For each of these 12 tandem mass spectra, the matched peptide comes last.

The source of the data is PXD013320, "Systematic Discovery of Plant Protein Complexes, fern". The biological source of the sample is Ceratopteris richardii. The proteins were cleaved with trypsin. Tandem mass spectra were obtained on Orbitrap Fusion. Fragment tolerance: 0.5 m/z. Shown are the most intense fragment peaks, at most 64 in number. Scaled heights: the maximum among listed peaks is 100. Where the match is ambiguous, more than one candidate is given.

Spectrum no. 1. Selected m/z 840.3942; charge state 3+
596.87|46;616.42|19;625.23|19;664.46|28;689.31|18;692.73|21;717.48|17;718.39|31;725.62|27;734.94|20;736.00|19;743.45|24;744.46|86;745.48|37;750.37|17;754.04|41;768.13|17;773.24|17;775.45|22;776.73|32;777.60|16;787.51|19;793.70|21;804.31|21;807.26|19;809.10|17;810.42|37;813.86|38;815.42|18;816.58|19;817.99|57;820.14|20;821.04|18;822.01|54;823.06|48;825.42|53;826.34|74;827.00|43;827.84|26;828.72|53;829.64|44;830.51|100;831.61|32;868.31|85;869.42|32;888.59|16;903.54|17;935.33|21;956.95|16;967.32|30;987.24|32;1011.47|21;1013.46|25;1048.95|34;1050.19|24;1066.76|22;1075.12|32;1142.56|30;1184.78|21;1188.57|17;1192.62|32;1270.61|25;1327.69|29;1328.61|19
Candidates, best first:
  VVGDPFQNGVEQGPQVSDEQFDK (fairly confident)
Peak annotations:
868.31	y7
826.34	b16^2
754.04	y13^2
776.73	b15^2
869.42	y7 iso1
1075.12	y19^2
1192.62	y10
1142.56	b11
967.32	y8
1327.69	b13
664.46	b13^2
1270.61	b12
1013.46	b10
743.45	b7
625.23	y11^2
1328.61	b13 iso1
689.31	y12^2

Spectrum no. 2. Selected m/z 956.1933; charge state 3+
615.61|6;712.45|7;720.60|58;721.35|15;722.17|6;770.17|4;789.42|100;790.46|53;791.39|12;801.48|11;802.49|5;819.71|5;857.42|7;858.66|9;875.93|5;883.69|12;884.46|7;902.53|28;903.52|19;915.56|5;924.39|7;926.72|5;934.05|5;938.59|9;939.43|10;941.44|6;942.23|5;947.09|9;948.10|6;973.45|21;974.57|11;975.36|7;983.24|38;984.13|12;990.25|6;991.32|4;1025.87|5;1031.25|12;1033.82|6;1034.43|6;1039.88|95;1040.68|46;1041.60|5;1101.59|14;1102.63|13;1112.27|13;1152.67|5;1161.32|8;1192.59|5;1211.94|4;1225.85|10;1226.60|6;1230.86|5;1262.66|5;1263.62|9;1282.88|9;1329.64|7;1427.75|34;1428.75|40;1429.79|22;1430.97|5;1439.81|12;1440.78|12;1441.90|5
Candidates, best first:
  FLWVVRPDSIDVPLQQALPAGFIER (fairly confident)
Peak annotations:
789.42	y7
1039.88	b18^2
720.60	y13^2
790.46	y7 iso1
983.24	b17^2
1427.75	b12
902.53	y8
973.45	y9
903.52	y8 iso1
1101.59	y10
1439.81	y13
1440.78	y13 iso1
883.69	b15^2
801.48	b6
974.57	y9 iso1
1225.85	b22^2
938.59	b16-18^2
1161.32	y21^2
802.49	b6 iso1
770.17	y14^2

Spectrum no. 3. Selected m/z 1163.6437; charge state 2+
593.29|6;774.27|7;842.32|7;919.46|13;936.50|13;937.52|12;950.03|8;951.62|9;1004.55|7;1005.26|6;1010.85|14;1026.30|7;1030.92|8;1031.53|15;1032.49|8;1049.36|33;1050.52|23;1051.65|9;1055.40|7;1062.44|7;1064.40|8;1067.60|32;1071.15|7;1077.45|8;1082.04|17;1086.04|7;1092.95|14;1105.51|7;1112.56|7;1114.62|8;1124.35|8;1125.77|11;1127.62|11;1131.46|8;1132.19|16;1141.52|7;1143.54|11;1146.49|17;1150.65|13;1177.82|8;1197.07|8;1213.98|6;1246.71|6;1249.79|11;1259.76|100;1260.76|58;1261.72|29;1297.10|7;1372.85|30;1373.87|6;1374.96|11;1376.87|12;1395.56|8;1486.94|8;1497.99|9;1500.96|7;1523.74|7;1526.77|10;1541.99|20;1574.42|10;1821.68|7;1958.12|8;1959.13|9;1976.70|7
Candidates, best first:
  GDFSSVFTLIPVINPLSVAPPR (fairly confident)
Peak annotations:
1259.76	y12
1260.76	y12 iso1
1049.36	b10-18
1067.60	b10
1372.85	y13
1050.52	b10-18 iso1
1146.49	b11-18
936.50	b9-18
1376.87	b13
951.62	y18-18^2
1959.13	b19 iso1
1958.12	b19
1373.87	y13 iso1
593.29	b6
1246.71	b12-17

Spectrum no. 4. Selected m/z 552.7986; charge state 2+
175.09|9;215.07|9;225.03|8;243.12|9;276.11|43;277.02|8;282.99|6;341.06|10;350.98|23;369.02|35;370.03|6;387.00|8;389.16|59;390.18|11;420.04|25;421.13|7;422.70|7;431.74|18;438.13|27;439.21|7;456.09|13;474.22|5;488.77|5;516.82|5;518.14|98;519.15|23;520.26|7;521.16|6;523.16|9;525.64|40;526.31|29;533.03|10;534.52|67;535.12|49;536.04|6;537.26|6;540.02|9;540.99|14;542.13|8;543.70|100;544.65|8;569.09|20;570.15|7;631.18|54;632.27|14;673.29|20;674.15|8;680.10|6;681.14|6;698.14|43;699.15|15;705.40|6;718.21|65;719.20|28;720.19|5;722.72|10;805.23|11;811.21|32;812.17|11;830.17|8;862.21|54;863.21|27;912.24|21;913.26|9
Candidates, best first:
  ELGSSLELTR (confident)
Peak annotations:
543.70	prec-18^2
518.14	y4
718.21	y6
389.16	y3
631.18	y5
862.21	y8
276.11	y2
698.14	b7-18
369.02	b4-18
811.21	b8-18
719.20	y6 iso1
863.21	y8 iso1
519.15	y4 iso1
912.24	b9-18
569.09	b6-18
431.74	y8^2
699.15	b7-18 iso1
632.27	y5 iso1
456.09	b5-18
805.23	y7
812.17	b8-18 iso1
390.18	y3 iso1
215.07	a2
175.09	y1
913.26	b9-18 iso1
243.12	b2
387.00	b4
225.03	b2-18
570.15	b6-18 iso1
370.03	b4-18 iso1
474.22	b5

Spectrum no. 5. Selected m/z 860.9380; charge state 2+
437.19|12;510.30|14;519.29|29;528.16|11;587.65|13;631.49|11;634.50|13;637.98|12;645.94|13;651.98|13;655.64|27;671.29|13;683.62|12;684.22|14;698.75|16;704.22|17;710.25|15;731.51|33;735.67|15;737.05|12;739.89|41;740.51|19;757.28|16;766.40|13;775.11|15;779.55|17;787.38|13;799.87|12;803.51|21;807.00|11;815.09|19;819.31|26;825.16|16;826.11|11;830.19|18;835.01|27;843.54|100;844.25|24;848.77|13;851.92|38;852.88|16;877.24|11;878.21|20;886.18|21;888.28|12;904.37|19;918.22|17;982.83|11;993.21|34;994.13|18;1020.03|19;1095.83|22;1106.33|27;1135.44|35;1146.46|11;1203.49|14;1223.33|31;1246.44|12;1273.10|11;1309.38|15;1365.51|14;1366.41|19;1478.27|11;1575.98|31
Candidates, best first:
  ELLGSDIDM[Oxidation]VIGDVTK (fairly confident)
Peak annotations:
843.54	b8
739.89	y14^2
851.92	prec-18^2
993.21	y9
731.51	y7
519.29	y5
1106.33	y10
878.21	y8
994.13	y9 iso1
825.16	b8-18
710.25	b7-18
1365.51	y13
1203.49	y11-18
826.11	b8-18 iso1

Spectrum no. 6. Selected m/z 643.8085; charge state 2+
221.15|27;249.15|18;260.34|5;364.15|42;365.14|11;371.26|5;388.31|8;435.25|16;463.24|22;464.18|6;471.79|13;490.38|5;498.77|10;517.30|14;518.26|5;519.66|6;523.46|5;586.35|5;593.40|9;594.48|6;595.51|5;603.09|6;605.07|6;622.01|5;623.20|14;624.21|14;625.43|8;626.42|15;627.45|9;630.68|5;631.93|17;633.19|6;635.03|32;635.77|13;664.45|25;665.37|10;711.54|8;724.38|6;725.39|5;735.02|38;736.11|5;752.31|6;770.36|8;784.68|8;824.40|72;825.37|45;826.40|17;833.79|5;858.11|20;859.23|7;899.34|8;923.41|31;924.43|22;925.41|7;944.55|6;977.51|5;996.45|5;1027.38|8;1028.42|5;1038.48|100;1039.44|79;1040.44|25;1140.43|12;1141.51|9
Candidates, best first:
  TFDVC[Carbamidomethyl]FEQLK (confident)
Peak annotations:
1038.48	y8
1039.44	y8 iso1
824.40	y6
825.37	y6 iso1
364.15	b3
635.03	prec-18^2
923.41	y7
221.15	a2
664.45	y5
463.24	b4
924.43	y7 iso1
249.15	b2
435.25	a4
517.30	y4
623.20	b5
635.77	prec-17^2
1140.43	b9
365.14	b3 iso1
665.37	y5 iso1
593.40	y9^2
1141.51	b9 iso1
388.31	y3
1027.38	b8
770.36	b6
899.34	b7
464.18	b4 iso1
519.66	y8^2
752.31	b6-18
518.26	y4 iso1
1028.42	b8 iso1
371.26	y3-17
260.34	y2

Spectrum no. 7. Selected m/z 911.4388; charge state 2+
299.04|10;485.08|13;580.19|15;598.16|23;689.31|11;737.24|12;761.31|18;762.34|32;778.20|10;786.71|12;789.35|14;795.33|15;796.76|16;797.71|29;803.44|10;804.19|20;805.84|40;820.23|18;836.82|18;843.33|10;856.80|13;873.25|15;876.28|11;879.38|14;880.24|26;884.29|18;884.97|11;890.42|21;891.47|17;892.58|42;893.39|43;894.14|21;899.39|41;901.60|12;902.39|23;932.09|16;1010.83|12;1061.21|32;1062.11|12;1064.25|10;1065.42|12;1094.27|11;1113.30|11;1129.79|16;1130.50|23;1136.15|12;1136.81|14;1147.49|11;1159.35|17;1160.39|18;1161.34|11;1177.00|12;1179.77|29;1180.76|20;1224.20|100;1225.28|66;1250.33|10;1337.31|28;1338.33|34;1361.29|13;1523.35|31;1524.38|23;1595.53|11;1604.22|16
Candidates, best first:
  NLAWIYEQDNLDEAK (confident)
Peak annotations:
1224.20	y10
1225.28	y10 iso1
1061.21	y9
762.34	y12^2
1523.35	y12
797.71	y13^2
1337.31	y11
902.39	prec-18^2
598.16	b5
1524.38	y12 iso1
804.19	y7
761.31	b6
932.09	y8
873.25	b7-17
580.19	b5-18
485.08	b4
1062.11	y9 iso1
689.31	y6
299.04	b3

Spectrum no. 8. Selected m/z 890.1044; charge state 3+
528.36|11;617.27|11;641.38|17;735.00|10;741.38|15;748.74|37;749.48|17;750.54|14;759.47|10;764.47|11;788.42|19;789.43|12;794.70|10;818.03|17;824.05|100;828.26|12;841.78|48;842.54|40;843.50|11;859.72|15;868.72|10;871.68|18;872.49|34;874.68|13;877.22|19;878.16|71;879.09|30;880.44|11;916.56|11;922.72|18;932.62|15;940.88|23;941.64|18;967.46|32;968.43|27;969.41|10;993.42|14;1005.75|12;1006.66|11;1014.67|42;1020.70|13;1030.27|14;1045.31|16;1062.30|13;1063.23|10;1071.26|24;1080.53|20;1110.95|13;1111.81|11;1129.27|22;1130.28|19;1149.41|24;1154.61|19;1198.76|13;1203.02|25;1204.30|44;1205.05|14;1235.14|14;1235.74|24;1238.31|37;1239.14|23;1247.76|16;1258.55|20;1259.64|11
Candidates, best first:
  VAEEVIFGAENVTTGASNDFQQVSR (fairly confident)
Peak annotations:
1204.30	b23^2
1014.67	y19^2
1071.26	y20^2
940.88	y18^2
1258.55	b12
1080.53	y9
1154.61	b22^2
877.22	y16^2
788.42	b7
641.38	b6
1247.76	b24^2
993.42	y8
789.43	b7 iso1
617.27	y5
764.47	y6
528.36	b5
1259.64	b12 iso1
916.56	b9
759.47	b15^2

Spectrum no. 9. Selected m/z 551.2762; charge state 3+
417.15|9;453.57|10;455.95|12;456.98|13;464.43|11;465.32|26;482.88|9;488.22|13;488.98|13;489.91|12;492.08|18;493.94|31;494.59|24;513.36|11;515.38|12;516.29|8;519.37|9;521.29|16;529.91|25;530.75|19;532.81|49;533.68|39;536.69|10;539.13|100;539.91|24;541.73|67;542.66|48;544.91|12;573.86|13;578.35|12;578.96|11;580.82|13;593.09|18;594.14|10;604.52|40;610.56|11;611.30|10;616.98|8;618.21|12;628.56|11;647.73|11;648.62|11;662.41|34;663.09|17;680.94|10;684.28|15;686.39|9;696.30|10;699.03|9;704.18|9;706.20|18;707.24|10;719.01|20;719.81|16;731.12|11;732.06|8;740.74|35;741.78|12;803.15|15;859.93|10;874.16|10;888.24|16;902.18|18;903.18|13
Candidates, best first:
  DGTGSTVGGTIITSTER (fairly confident)
Peak annotations:
740.74	y15^2
706.20	y6
492.08	y4
593.09	y5
580.82	b13^2
707.24	y6 iso1
417.15	b10^2

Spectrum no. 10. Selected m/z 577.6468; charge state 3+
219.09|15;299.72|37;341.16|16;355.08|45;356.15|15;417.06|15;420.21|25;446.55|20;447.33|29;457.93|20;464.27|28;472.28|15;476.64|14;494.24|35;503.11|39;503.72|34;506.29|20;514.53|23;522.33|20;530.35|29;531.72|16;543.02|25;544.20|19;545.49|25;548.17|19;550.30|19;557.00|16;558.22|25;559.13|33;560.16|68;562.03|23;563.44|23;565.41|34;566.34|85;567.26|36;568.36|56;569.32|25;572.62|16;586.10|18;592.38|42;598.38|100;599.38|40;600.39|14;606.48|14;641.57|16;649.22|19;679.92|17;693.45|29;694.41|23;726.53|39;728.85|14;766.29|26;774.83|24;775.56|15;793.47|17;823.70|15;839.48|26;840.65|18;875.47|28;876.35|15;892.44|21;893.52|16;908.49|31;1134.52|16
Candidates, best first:
  ESAFINMVLQPLVNR (fairly confident)
Peak annotations:
598.38	y5
592.38	y10^2
599.38	y5 iso1
503.11	b9^2
726.53	y6
299.72	y5^2
494.24	b9-18^2
530.35	b5-18
839.48	y7
420.21	y7^2
892.44	b8
649.22	y11^2
548.17	b5
793.47	b7

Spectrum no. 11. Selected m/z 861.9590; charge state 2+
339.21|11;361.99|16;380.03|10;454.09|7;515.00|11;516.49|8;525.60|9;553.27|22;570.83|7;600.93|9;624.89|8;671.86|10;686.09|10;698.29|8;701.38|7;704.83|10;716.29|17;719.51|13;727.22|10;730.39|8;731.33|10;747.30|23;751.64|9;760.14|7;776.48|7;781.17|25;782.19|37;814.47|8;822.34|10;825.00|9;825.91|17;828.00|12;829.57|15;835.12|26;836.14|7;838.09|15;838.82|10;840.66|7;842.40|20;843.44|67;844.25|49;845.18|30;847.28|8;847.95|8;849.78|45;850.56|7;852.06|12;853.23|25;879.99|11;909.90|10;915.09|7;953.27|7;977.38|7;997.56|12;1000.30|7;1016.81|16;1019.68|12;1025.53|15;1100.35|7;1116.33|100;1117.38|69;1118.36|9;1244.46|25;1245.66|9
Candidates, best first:
  YSEVKPALTNMVTAAK (fairly confident)
Peak annotations:
1116.33	y11
1117.38	y11 iso1
835.12	y8
1244.46	y12
747.30	a7
361.99	b3-18
686.09	b6-18
380.03	b3
836.14	y8 iso1

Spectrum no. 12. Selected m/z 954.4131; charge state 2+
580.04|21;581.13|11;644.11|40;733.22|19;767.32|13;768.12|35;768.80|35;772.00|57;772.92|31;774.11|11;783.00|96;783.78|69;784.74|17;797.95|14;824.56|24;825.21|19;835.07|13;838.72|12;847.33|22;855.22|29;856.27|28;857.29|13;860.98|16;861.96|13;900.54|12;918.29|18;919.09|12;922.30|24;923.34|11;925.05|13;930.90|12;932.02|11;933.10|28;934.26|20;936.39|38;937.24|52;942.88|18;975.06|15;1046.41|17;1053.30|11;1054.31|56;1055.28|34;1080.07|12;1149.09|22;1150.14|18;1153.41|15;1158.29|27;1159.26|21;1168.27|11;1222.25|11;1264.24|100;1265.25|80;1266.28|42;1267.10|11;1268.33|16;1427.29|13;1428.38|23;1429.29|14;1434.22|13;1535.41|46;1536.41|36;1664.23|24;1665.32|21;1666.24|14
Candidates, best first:
  GEFM[Oxidation]YPSFSLEEAC[Carbamidomethyl]KP (fairly confident)
Peak annotations:
1264.24	y11
1265.25	y11 iso1
644.11	b5
933.10	y8
1664.23	b14
1665.32	b14 iso1
934.26	y8 iso1
733.22	y6
975.06	b8
1427.29	y12
1080.07	y9